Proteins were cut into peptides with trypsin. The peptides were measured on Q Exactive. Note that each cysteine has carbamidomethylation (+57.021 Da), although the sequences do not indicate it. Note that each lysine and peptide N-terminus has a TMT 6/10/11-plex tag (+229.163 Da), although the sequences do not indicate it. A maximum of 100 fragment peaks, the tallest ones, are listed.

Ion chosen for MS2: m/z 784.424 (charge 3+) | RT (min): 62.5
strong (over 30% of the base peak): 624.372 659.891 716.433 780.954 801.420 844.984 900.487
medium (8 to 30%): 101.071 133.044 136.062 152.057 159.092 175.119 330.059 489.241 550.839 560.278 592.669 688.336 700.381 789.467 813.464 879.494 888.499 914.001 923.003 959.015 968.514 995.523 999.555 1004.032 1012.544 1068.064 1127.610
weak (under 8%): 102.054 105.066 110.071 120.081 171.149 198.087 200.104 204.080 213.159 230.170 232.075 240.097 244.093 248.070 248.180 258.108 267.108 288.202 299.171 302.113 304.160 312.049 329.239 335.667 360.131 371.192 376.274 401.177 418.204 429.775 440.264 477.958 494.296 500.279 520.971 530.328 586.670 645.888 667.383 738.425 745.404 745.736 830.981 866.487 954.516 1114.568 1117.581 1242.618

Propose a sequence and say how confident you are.
* VGKDELFALEQSCAQVV, confident

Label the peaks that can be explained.
101.071,Q immonium
102.054,E immonium
120.081,F immonium
133.044,C(cam) immonium
200.104,int. AQ
204.080,int. CA-CO
230.170,cleaved tag
232.075,int. CA
240.097,int. EQ-H2O
248.070,int. SC
258.108,int. EQ
299.171,int. AQV
329.239,b1
360.131,int. CAQ
371.192,int. LEQ
429.775,b4²⁺
494.296,b5²⁺
550.839,b6²⁺
624.372,b7²⁺
659.891,b8²⁺
716.433,b9²⁺
780.954,b10²⁺
844.984,b11²⁺
879.494,b12-H2O²⁺
888.499,b12²⁺
968.514,b13²⁺
995.523,b14-NH3²⁺
1004.032,b14²⁺
1068.064,b15²⁺

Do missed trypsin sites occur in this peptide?
Cleavage was missed after K3, for a total of 1.

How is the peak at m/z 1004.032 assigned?
For m/z 1004.032, the assignment is b14²⁺: the first 14 residues (VGKDELFALEQSCA), charge 2+.